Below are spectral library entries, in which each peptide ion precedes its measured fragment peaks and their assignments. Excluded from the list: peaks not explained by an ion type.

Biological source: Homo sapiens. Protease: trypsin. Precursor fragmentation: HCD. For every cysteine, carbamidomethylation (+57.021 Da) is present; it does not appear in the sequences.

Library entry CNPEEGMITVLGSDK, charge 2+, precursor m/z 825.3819
129.103: 4 "y1-H2O"
147.113: 7 "y1"
173.129: 3 "int(TV-CO)"
199.108: 13 "int(PE-CO)"
201.124: 5 "int(TV)"
227.103: 37 "int(PE)"
258.055: 6 "b2-NH3"
262.141: 8 "y2"
338.136: 8 "int(PEE-H2O)"
349.173: 12 "y3"
355.108: 23 "b3-NH3"
356.147: 33 "int(PEE)"
373.172: 4 "int(LGSD)"
388.184: 5 "y4-H2O"
406.195: 51 "y4"
413.168: 16 "int(PEEG)"
484.152: 28 "b4-NH3"
501.264: 3 "y5-H2O"
519.280: 51 "y5"
544.212: 5 "int(PEEGM)"
613.195: 19 "b5-NH3"
618.348: 19 "y6"
657.294: 4 "int(PEEGMI)"
670.218: 62 "b6-NH3"
679.339: 28 "y13-H2O 2+"
688.345: 65 "y13 2+"
719.397: 54 "y7"
801.257: 14 "b7-NH3"
832.480: 40 "y8"
914.340: 5 "b8-NH3"
963.521: 21 "y9"
1020.543: 100 "y10"
1131.579: 10 "y11-H2O"
1149.586: 51 "y11"
1260.620: 7 "y12-H2O"
1278.630: 15 "y12"
1375.681: 22 "y13"
Conf.: 0.99

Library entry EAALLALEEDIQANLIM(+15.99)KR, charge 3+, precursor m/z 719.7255
101.071: 19 "imm(Q)"
102.055: 35 "a1"
173.092: 76 "a2"
175.119: 100 "y1"
183.076: 41 "b2-H2O"
201.087: 91 "b2"
254.113: 38 "b3-H2O"
272.124: 98 "b3"
298.212: 37 "int(ALL)"
303.214: 21 "y2"
314.171: 40 "int(ALE)"
356.108: 39 "int(EED-H2O)"
357.213: 18 "a4"
367.197: 62 "b4-H2O"
374.119: 37 "int(EED)"
385.207: 20 "b4"
386.251: 32 "y3-CH4SO"
450.250: 28 "y3"
487.204: 29 "int(LEED)"
499.337: 19 "y4-CH4SO"
563.336: 25 "y4"
726.463: 45 "y6-CH4SO"
790.462: 32 "y6"
797.500: 84 "y7-CH4SO"
830.435: 19 "y14 2+"
861.496: 73 "y7"
925.558: 86 "y8-CH4SO"
972.535: 19 "y8-NH3"
989.553: 66 "y8"
1038.643: 33 "y9-CH4SO"
1102.645: 20 "y9"
1153.670: 26 "y10-CH4SO"
1154.683: 35 "y10-CH4SO isotope"
1217.664: 19 "y10"
1282.715: 23 "y11-CH4SO"
Conf.: 0.99

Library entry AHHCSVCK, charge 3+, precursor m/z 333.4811
110.071: 100 "imm(H)"
129.102: 55 "y1-H2O"
130.086: 25 "y1-NH3"
133.043: 40 "imm(C(cam))"
147.112: 41 "y1"
173.584: 8 "b3 2+"
209.103: 22 "b2"
307.143: 38 "y2"
309.802: 8 "y7 3+"
328.151: 22 "b3-H2O"
346.160: 15 "b3"
395.669: 8 "y6 2+"
406.211: 7 "y3"
464.194: 22 "y7 2+"
493.241: 8 "y4"
593.227: 5 "b5"
653.269: 5 "y5"
Conf.: 0.99

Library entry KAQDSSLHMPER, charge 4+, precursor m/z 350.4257
101.071: 8 "imm(Q)"
102.055: 8 "imm(E)"
104.053: 16 "imm(M)"
110.071: 100 "imm(H)"
158.092: 5 "y1-NH3"
175.119: 45 "y1"
183.113: 8 "b2-NH3"
199.108: 7 "int(PE-CO)"
200.139: 22 "b2"
227.101: 9 "int(PE)"
251.149: 17 "int(LH)"
269.105: 14 "int(HM)"
304.161: 7 "y2"
310.187: 5 "b3-H2O"
311.172: 7 "b3-NH3"
320.170: 7 "int(SLH-H2O)"
328.197: 13 "b3"
335.160: 50 "y5 2+"
338.181: 14 "int(SLH)"
382.189: 5 "int(LHM)"
384.187: 11 "y3-NH3"
391.701: 13 "y6 2+"
401.214: 86 "y3"
426.197: 9 "b4-NH3"
435.218: 18 "y7 2+"
443.224: 26 "b4"
532.253: 51 "y4"
669.312: 23 "y5"
Conf.: 0.99

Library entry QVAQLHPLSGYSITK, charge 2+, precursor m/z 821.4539
110.071: 22 "imm(H)"
129.102: 31 "y1-H2O"
130.086: 14 "y1-NH3"
136.076: 14 "imm(Y)"
147.113: 25 "y1"
200.103: 22 "int(AQ)"
200.140: 44 "a2"
228.135: 24 "b2"
230.150: 16 "y2-H2O"
235.119: 10 "int(HP)"
248.161: 60 "y2"
281.161: 7 "b3-H2O"
282.145: 14 "b3-NH3"
299.172: 34 "b3"
361.245: 8 "y3"
409.220: 16 "b4-H2O"
410.204: 32 "b4-NH3"
427.230: 21 "b4"
448.276: 18 "y4"
450.248: 10 "int(AQLH)"
518.261: 7 "int(PLSGY)"
522.304: 13 "b5-H2O"
523.285: 12 "b5-NH3"
540.314: 11 "b5"
551.799: 7 "y10 2+"
605.294: 9 "int(PLSGYS)"
649.377: 11 "a6"
659.364: 11 "b6-H2O"
660.346: 21 "b6-NH3"
668.362: 8 "y6"
677.374: 20 "b6"
707.890: 7 "y13 2+"
755.395: 17 "y7"
812.447: 8 "precursor-H2O 2+"
812.944: 15 "precursor-NH3 2+"
868.480: 10 "y8"
947.522: 9 "y9-H2O"
965.531: 100 "y9"
1014.540: 8 "b10-NH3"
1084.579: 13 "y10-H2O"
1102.590: 31 "y10"
1215.677: 14 "y11"
1263.652: 12 "b12-H2O"
1264.637: 16 "b12-NH3"
1281.656: 11 "b12"
1414.770: 13 "y13"
Conf.: 0.99